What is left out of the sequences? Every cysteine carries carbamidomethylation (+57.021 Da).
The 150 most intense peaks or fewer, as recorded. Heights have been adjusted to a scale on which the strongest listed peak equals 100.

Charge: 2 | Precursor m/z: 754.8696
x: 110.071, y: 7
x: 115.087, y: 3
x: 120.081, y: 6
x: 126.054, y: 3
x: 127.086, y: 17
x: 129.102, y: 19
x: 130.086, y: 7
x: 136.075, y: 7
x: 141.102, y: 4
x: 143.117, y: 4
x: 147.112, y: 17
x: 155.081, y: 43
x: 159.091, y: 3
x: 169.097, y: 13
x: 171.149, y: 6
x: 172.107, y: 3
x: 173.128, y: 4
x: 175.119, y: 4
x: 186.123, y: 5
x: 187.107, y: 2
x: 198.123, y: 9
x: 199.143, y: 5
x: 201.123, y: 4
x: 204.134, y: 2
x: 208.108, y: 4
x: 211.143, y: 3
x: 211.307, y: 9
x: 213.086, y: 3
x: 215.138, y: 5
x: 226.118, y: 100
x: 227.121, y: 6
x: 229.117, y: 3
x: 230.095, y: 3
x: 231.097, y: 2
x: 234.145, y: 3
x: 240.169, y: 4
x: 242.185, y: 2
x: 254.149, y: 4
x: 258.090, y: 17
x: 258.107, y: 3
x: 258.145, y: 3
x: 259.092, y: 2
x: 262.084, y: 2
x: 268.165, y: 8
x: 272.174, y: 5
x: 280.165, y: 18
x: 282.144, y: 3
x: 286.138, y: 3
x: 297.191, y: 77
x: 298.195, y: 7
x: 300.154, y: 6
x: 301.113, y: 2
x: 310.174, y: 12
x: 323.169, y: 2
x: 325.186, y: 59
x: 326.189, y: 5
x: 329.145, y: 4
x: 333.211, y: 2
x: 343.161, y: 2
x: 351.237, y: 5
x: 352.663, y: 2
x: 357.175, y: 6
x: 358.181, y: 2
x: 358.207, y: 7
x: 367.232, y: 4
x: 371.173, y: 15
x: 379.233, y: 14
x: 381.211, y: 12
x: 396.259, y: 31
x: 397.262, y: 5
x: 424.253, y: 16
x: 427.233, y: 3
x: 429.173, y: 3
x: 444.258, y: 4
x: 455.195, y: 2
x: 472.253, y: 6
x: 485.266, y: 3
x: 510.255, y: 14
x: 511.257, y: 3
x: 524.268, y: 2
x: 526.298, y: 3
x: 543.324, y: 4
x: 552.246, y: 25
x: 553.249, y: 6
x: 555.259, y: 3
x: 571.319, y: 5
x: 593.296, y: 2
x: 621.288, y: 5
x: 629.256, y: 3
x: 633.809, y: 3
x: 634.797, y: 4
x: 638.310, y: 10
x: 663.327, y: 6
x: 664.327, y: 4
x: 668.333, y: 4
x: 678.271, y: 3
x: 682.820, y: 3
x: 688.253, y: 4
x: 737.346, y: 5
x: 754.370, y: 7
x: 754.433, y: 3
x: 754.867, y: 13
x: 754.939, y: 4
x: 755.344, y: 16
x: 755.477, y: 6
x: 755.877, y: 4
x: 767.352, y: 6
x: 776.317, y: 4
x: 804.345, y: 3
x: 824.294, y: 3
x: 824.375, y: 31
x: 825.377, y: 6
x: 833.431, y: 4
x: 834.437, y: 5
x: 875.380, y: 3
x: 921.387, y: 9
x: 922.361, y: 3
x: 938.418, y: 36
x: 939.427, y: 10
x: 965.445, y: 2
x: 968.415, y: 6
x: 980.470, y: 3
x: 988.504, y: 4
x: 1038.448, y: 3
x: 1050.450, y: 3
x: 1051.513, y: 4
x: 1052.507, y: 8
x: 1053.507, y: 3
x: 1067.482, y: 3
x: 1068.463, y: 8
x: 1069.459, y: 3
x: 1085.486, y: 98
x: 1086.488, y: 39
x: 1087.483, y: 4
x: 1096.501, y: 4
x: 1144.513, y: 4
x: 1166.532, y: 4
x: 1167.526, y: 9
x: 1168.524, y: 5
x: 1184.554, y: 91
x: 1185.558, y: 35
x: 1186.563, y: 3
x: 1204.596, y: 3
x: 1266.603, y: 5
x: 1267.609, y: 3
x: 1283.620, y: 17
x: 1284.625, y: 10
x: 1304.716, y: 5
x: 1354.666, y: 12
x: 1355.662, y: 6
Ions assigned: 147.112 y1 +K, 310.174 y2 +Y, 381.211 y3 +A, 510.255 y4 +E, 638.310 y5 +Q, 767.352 y6 +E, 824.375 y7 +G, 938.418 y8 +N, 1085.486 y9 +F, 1184.554 y10 +V, 1283.620 y11 +V, 1354.666 y12 +A, 155.081 b2 +GP, 226.118 b3 +A, 325.186 b4 +V, 424.253 b5 +V, 571.319 b6 +F, 129.102 y1-H2O, 130.086 y1-NH3, 621.288 y5-NH3, 921.387 y8-NH3, 1067.482 y9-H2O, 1068.463 y9-NH3, 1167.526 y10-NH3, 1266.603 y11-NH3, 208.108 b3-H2O, 668.333 b7-NH3, 127.086 a2, 198.123 a3, 297.191 a4, 396.259 a5, 543.324 a6, 754.867 precursor++, 141.102 internal PA-CO, 169.097 internal PA, 171.149 internal VV-CO, 199.143 internal VV, 258.107 internal EQ, 268.165 internal PAV, 301.113 internal NGE, 329.145 internal QEA, 367.232 internal PAVV, 429.173 internal NGEQ, 120.081 imm. F, 136.075 imm. Y, 227.121 b3 isotope, 298.195 a4 isotope, 326.189 b4 isotope, 397.262 a5 isotope, 511.257 y4 isotope, 825.377 y7 isotope, 939.427 y8 isotope, 1069.459 y9-NH3 isotope, 1086.488 y9 isotope, 1087.483 y9 2nd isotope, 1168.524 y10-NH3 isotope, 1185.558 y10 isotope, 1186.563 y10 2nd isotope, 1267.609 y11-NH3 isotope, 1284.625 y11 isotope, 1355.662 y12 isotope
Interpretation: GPAVVFNGEQEAYK (very strong)
Modified residues: none
Theoretical neutral mass: 1507.7307 Da
Mass error: -4.0 ppm
Explained intensity: 71%
Cleavages seen: 12 of 13
Protein: dihydroxy-acid dehydratase (LOC116304635, A0A6P8IVZ7)
Observed mass: 1507.725 Da

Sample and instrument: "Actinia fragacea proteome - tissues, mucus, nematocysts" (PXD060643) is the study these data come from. This sample is of Actinia fragacea origin. Sample conditions: material: nematocysts; extract: SDT buffer protein extract, trypsin digest. Digestion protease: trypsin. The spectra were recorded on Q Exactive HF.